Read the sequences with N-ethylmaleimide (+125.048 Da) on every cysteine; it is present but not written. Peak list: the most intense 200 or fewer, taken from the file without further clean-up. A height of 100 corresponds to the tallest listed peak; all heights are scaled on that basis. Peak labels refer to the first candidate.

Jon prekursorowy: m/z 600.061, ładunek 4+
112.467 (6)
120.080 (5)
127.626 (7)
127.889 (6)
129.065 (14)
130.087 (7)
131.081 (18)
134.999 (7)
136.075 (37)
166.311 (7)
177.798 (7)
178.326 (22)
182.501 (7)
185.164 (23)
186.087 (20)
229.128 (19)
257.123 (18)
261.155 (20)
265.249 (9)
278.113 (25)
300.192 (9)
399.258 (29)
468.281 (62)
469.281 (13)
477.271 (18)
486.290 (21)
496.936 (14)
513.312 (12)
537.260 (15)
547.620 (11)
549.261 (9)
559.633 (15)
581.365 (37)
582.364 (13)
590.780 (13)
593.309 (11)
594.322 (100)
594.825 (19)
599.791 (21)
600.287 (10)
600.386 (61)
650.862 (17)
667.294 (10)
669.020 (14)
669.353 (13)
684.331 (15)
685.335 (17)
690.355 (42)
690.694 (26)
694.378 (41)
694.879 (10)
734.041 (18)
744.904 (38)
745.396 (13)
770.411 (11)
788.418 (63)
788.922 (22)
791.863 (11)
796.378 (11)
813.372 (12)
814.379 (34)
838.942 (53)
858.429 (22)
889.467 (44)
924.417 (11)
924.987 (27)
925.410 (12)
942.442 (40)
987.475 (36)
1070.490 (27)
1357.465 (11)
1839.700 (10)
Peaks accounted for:
- 477.27: y8^2+
- 594.32: y10^2+
- 650.86: y11^2+
- 694.38: y12^2+
- 744.90: y13^2+
- 496.94: y13^3+
- 788.42: y14^2+
- 838.94: y15^2+
- 559.63: y15^3+
- 889.47: y16^2+
- 593.31: y16^3+
- 924.99: y17^2+
- 549.26: b5
- 131.08: a2
- 136.08: Imm-Y
- 594.83: y10^2+ 13C
- 694.88: y12^2+ 13C
- 788.92: y14^2+ 13C
Suggested sequence: SAYNLATTSTSLPHPAQQPTRR, probable, 90%
Modifications: none | Calculated monoisotopic mass: 2396.2197 Da | Explained intensity: 36% | Observed mass: 2396.215 Da | Order not shown by the fragments: S1-L5, P13-H14, P15-R22

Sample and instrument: Organisms in this study: Yarrowia lipolytica and Rhodotorula toruloides. The sample: strain: IFO0880; material: cells; method: label-free data-dependent acquisition, Orbitrap Fusion Lumos. Digestion protease: trypsin. Fragmentation = HCD.